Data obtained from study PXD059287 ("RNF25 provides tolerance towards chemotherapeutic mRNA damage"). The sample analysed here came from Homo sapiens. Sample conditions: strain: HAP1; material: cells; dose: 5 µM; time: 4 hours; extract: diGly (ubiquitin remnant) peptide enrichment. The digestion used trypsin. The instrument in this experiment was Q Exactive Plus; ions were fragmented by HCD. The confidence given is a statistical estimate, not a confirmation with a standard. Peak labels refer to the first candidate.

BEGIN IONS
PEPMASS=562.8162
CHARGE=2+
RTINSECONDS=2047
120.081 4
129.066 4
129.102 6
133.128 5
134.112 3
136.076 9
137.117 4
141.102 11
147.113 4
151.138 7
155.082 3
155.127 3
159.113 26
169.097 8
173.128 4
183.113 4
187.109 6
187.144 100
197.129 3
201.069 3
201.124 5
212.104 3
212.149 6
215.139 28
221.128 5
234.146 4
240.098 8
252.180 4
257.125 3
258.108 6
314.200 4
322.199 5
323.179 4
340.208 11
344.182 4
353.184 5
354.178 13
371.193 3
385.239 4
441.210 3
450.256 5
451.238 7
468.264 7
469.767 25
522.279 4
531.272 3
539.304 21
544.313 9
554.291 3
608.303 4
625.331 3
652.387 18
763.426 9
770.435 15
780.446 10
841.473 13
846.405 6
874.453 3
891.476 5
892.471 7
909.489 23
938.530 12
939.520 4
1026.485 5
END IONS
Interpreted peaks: 133.128: y1-H2O, 134.112: y1-NH3, 136.076: imm Y, 151.138: y1, 159.113: a2, 169.097: b2-H2O, 187.109: b2, 314.200: y2, 385.239: y3, 441.210: internal-PASNA, 469.767: y9²⁺, 554.291: internal-PASNAI, 770.435: y7, 841.473: y8, 938.530: y9
Candidate: SVPASNAIAYK[Label:2H(4)]
Match confidence: confident
PTMs: a SILAC label on K11; Molecular formula: C50H77[2H]4N13O16; Share of listed intensity explained: 25%; Cleavages seen: 6 of 10; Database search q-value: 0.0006; Protein match: DENN domain-containing protein 4C (DENND4C, Q5VZ89); Residues: 198-208; Measured neutral mass: 1123.618 Da